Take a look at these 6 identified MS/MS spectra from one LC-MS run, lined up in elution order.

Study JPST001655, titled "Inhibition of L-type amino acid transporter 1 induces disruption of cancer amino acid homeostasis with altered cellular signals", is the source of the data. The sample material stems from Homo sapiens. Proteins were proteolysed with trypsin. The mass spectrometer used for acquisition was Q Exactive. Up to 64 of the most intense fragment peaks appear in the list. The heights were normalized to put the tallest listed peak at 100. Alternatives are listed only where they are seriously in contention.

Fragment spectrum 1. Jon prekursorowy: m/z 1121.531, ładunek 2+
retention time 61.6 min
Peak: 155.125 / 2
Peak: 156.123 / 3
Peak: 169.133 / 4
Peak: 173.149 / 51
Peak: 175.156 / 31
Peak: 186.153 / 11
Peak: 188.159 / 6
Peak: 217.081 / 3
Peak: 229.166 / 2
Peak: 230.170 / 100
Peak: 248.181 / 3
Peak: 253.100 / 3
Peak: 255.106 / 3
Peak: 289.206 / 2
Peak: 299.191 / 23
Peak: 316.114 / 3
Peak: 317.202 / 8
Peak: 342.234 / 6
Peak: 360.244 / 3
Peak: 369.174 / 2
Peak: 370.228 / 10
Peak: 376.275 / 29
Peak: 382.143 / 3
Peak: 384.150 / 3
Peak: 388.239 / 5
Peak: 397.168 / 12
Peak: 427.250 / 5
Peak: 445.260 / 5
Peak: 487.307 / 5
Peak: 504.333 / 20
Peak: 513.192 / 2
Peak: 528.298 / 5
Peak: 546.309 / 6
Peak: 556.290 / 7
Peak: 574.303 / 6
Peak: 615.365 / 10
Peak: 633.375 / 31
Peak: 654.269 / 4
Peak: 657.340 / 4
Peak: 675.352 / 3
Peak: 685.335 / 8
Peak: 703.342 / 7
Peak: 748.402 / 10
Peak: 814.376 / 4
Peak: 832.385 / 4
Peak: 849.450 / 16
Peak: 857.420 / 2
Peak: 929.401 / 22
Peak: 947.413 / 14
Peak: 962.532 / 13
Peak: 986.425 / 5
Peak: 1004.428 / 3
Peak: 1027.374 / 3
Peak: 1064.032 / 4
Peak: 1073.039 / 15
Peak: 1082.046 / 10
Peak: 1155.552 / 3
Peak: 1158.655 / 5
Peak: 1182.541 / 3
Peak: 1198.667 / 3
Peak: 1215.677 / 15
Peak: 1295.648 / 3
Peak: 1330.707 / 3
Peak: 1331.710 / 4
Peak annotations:
* 376.28 = y1 +K[+229.1629]
* 504.33 = y2 +Q
* 633.38 = y3 +E
* 748.40 = y4 +D
* 849.45 = y5 +T
* 962.53 = y6 +L
* 1158.66 = y8 +PV
* 1215.68 = y9 +G
* 1330.71 = y10 +D
* 397.17 = b1 +[+229.1629]-S[+79.9663]
* 654.27 = b4 +AGE
* 1027.37 = b7 +EED
* 487.31 = y2-NH3
* 615.37 = y3-H2O
* 657.34 = y10-NH3++
* 370.23 = b2-H3PO4
* 427.25 = b3-H3PO4
* 556.29 = b4-H3PO4
* 685.34 = b5-H3PO4
* 814.38 = b6-H3PO4
* 929.40 = b7-H3PO4
* 986.43 = b8-H3PO4
* 1182.54 = b10-H3PO4
* 369.17 = a1
* 217.08 = internal TD
* 316.11 = internal GEE
* 230.17 = intact tag
* 1331.71 = y10 M+1
Hits:
- [+229.1629]-S[+79.9663]AGEEEDGPVLTDEQK[+229.1629], 0.99
Chemical formula: C85[13C]8H151N20[15N]2O39P
Intensity explained: 57%
Bonds covered: 11 of 15
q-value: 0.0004
Order not fixed by the main ion series: A2-E4, P9-V10

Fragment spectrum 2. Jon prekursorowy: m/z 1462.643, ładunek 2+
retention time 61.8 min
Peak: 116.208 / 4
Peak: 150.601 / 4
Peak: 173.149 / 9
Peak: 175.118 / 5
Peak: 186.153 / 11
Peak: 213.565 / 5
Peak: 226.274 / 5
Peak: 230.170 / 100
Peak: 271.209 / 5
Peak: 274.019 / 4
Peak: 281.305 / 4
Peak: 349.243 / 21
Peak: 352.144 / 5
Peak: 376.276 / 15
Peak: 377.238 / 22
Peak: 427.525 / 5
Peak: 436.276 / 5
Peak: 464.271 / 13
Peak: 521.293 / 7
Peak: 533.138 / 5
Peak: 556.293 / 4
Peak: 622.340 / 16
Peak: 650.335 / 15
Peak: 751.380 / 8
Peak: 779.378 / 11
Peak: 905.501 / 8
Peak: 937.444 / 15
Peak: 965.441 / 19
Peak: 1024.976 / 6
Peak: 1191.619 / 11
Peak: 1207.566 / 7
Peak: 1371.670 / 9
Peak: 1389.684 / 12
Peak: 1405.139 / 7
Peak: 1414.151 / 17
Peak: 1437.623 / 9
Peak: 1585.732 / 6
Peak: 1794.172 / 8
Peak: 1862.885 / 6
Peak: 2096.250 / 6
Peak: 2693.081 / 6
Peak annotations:
* 376.28 = y1 +K[+229.1629]
* 1191.62 = y8
* 377.24 = b1 +[+229.1629]-F
* 464.27 = b2 +S
* 521.29 = b3 +G
* 650.34 = b4 +E
* 779.38 = b5 +E
* 965.44 = b7 +GE
* 1207.57 = b9 +IE
* 1437.62 = b11 +DD
* 1389.68 = y10-H3PO4
* 349.24 = a1
* 436.28 = a2
* 622.34 = a4
* 751.38 = a5
* 937.44 = a7
* 230.17 = intact tag
Hits:
- [+229.1629]-FSGEEGEIEDDES[+79.9663]GTENREEK[+229.1629], 0.95
Chemical formula: C111[13C]8H185N28[15N]2O53P
Intensity explained: 67%
Bonds covered: 10 of 20
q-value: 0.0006
Order not fixed by the main ion series: G6-E7, I8-E9, E12-S13, G14-E20

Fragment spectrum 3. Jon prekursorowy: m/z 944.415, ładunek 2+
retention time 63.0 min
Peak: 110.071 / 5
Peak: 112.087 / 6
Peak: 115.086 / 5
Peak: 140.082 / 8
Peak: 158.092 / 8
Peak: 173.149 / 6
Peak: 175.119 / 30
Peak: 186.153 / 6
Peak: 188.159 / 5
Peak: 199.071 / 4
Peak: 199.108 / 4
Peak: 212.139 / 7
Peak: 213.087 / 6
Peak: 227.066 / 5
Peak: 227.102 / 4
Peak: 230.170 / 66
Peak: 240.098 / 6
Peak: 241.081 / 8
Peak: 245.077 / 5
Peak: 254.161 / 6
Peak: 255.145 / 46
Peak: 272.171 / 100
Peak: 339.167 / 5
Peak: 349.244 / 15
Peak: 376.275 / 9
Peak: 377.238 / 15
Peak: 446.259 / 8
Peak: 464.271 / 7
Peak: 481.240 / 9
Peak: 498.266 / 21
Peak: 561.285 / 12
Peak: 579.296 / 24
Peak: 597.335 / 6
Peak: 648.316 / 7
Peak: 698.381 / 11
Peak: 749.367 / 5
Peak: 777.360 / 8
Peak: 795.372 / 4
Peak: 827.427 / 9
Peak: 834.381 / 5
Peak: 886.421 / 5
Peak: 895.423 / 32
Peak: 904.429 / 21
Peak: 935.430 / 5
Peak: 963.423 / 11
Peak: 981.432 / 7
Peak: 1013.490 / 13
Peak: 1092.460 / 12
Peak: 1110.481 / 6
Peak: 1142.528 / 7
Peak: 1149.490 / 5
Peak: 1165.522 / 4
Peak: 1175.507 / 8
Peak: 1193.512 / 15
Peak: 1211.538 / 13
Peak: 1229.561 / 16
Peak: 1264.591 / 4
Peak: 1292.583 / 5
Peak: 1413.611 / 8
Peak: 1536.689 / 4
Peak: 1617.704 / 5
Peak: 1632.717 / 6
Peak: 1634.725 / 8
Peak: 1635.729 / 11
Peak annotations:
* 175.12 = y1 +R
* 272.17 = y2 +P
* 498.27 = y4 +PE
* 597.34 = y5 +V
* 698.38 = y6 +T
* 827.43 = y7 +E
* 1013.49 = y9 +GE
* 1142.53 = y10 +E
* 377.24 = b1 +[+229.1629]-F
* 464.27 = b2 +S
* 579.30 = b3 +D
* 158.09 = y1-NH3
* 254.16 = y2-H2O
* 255.15 = y2-NH3
* 481.24 = y4-NH3
* 1413.61 = y13-H3PO4
* 446.26 = b2-H2O
* 561.29 = b3-H2O
* 648.32 = b4-H3PO4
* 777.36 = b5-H3PO4
* 834.38 = b6-H3PO4
* 963.42 = b7-H3PO4
* 1092.46 = b8-H3PO4
* 1193.51 = b9-H3PO4
* 1292.58 = b10-H3PO4
* 349.24 = a1
* 895.42 = precursor-H3PO4++
* 199.11 = internal PE-CO
* 227.10 = internal PE
* 112.09 = R-NH3 immonium
* 230.17 = intact tag
Hits:
- [+229.1629]-FSDS[+79.9663]EGEETVPEPR, 0.98
Chemical formula: C74[13C]4H120N18[15N]O33P
Intensity explained: 70%
Bonds covered: 11 of 13
Order not fixed by the main ion series: G6-E7, P11-E12

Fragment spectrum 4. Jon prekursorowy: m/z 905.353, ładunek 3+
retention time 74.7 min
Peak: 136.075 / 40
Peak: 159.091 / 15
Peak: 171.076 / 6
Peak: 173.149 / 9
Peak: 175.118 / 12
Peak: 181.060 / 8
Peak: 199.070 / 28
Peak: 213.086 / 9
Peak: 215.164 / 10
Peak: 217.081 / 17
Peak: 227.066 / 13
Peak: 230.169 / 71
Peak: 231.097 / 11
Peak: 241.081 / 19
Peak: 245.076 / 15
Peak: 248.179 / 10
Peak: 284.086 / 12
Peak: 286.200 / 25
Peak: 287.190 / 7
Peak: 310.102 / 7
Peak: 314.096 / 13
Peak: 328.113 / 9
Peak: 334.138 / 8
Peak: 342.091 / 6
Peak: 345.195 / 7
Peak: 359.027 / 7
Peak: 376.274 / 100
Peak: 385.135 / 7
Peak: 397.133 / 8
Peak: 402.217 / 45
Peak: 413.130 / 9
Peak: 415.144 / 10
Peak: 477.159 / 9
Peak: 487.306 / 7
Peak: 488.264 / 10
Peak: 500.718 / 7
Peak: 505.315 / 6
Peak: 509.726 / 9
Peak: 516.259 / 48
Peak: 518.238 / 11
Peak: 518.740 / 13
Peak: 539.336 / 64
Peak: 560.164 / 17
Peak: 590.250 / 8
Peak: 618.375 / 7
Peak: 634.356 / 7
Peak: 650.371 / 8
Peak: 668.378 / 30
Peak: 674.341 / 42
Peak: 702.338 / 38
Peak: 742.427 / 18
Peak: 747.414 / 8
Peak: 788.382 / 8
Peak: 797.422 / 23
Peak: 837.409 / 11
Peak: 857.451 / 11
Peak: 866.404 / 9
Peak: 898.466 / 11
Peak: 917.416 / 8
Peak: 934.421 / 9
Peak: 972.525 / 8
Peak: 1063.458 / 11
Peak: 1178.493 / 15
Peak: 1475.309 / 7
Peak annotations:
* 376.27 = y1 +K[+229.1629]
* 539.34 = y2 +Y
* 668.38 = y3 +E
* 797.42 = y4 +E
* 898.47 = y5 +T
* 287.19 = b1 +[+229.1629]-G
* 402.22 = b2 +D
* 516.26 = b3 +N
* 702.34 = b4 +W
* 650.37 = y3-H2O
* 934.42 = b6-H3PO4
* 1063.46 = b7-H3PO4
* 1178.49 = b8-H3PO4
* 488.26 = a3
* 674.34 = a4
* 199.07 = internal DT-H2O
* 213.09 = internal TE-H2O
* 217.08 = internal DT
* 227.07 = internal ED-H2O
* 231.10 = internal TE
* 245.08 = internal ED
* 136.08 = Y immonium
* 159.09 = W immonium
* 230.17 = intact tag
Hits:
- [+229.1629]-GDNWYS[+79.9663]EDEDT[+79.9663]DTEEYK[+229.1629], 0.95
Chemical formula: C104[13C]8H160N22[15N]2O50P2
Intensity explained: 64%
Bonds covered: 9 of 16
Order not fixed by the main ion series: Y5-D12

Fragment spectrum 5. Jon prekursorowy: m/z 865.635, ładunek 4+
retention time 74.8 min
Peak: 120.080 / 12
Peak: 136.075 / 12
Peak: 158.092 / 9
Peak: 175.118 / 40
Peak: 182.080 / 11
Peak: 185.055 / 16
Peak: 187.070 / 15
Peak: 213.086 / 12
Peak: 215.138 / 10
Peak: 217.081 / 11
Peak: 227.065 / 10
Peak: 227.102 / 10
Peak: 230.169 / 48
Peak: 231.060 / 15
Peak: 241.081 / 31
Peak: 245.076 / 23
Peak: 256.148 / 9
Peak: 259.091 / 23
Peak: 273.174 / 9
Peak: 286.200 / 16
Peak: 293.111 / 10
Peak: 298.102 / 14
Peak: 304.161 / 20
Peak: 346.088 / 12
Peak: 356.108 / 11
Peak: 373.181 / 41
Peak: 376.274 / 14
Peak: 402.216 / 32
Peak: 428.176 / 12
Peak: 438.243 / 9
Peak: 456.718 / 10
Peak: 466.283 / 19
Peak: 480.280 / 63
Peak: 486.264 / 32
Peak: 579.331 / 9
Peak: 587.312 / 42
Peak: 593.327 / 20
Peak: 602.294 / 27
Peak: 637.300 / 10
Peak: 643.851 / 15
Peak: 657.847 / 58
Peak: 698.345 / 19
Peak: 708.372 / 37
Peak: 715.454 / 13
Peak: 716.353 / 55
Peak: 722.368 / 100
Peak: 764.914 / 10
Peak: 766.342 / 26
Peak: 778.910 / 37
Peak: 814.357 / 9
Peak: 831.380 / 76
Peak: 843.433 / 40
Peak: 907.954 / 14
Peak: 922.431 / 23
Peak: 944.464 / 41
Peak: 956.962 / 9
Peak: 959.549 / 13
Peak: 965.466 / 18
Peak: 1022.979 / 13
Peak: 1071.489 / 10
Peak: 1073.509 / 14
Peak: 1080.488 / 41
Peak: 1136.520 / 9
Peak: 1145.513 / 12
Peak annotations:
* 175.12 = y1 +R
* 304.16 = y2 +E
* 402.22 = b2 +[+229.1629]-GD
* 602.29 = b4 +AE
* 959.55 = b5 +K[+229.1629]
* 480.28 = b5++
* 593.33 = b7++ +PE
* 657.85 = b8++ +E
* 722.37 = b9++ +E
* 778.91 = b10++ +L
* 843.43 = b11++ +E
* 907.95 = b12++ +E
* 965.47 = b13++ +D
* 1022.98 = b14++ +D
* 1080.49 = b15++ +D
* 158.09 = y1-NH3
* 373.18 = y3-H3PO4
* 486.26 = y4-H3PO4
* 587.31 = y5-H3PO4
* 716.35 = y6-H3PO4
* 831.38 = y7-H3PO4
* 944.46 = y8-H3PO4
* 1073.51 = y9-H3PO4
* 1071.49 = b15-H2O++
* 187.07 = internal DA
* 215.14 = internal TL
* 217.08 = internal ED-CO
* 227.07 = internal ED-H2O
* 227.10 = internal PE
* 231.06 = internal DD
* 241.08 = internal EE-H2O
* 245.08 = internal ED
* 259.09 = internal EE
* 346.09 = internal DDD
* 230.17 = intact tag
Hits:
- [+229.1629]-GDAEK[+229.1629]PEEELEEDDDEELDETLS[+79.9663]ER, 0.99
Chemical formula: C133[13C]8H222N31[15N]2O65P
Intensity explained: 73%
Bonds covered: 14 of 24
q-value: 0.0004
Order not fixed by the main ion series: G1-D2, A3-E4, P6-E7, E16-S23

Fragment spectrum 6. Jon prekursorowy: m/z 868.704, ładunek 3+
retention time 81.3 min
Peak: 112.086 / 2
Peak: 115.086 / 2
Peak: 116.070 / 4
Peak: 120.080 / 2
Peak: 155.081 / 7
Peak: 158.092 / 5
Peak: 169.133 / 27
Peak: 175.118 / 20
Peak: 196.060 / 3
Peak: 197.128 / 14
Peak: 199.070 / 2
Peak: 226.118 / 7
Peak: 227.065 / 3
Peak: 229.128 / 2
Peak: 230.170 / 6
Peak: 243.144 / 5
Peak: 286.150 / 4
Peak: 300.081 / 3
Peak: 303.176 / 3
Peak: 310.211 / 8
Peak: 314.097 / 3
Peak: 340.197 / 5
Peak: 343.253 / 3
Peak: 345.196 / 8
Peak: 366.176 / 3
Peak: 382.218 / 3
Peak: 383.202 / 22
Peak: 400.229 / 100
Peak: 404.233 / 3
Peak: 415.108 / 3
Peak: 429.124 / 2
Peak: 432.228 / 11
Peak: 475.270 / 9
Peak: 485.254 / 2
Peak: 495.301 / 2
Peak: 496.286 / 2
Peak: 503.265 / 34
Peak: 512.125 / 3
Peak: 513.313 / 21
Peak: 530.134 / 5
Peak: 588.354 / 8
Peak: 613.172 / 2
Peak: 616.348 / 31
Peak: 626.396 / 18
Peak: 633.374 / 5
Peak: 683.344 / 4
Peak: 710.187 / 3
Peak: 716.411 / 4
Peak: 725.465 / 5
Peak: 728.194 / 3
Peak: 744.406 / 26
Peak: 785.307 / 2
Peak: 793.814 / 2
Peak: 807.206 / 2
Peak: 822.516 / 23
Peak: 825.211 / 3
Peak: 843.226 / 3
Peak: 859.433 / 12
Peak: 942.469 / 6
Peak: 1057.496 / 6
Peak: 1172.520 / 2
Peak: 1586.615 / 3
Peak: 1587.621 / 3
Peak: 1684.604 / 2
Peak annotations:
* 175.12 = y1 +R
* 303.18 = y3 +GA
* 400.23 = y4 +P
* 513.31 = y5 +I
* 626.40 = y6 +L
* 725.47 = y7 +V
* 822.52 = y8 +P
* 345.20 = b1 +[+229.1629]-D
* 432.23 = b2 +S
* 503.27 = b3 +A
* 616.35 = b4 +L
* 744.41 = b5 +Q
* 859.43 = b6 +D
* 158.09 = y1-NH3
* 229.13 = y2-NH3
* 286.15 = y3-NH3
* 382.22 = y4-H2O
* 383.20 = y4-NH3
* 496.29 = y5-NH3
* 485.25 = b3-H2O
* 942.47 = b7-H3PO4
* 1057.50 = b8-H3PO4
* 1172.52 = b9-H3PO4
* 1684.60 = b13-H3PO4
* 404.23 = a2
* 475.27 = a3
* 588.35 = a4
* 716.41 = a5
* 155.08 = internal PG
* 169.13 = internal PV-CO
* 197.13 = internal PV
* 226.12 = internal PGA
* 310.21 = internal PVL
* 112.09 = R-NH3 immonium
* 230.17 = intact tag
Hits:
- [+229.1629]-DSALQDT[+79.9663]DDS[+79.9663]DDDPVLIPGAR, 0.99
Chemical formula: C98[13C]4H165N26[15N]O48P2
Intensity explained: 84%
Bonds covered: 13 of 20
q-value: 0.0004
Order not fixed by the main ion series: T7-D13, G19-A20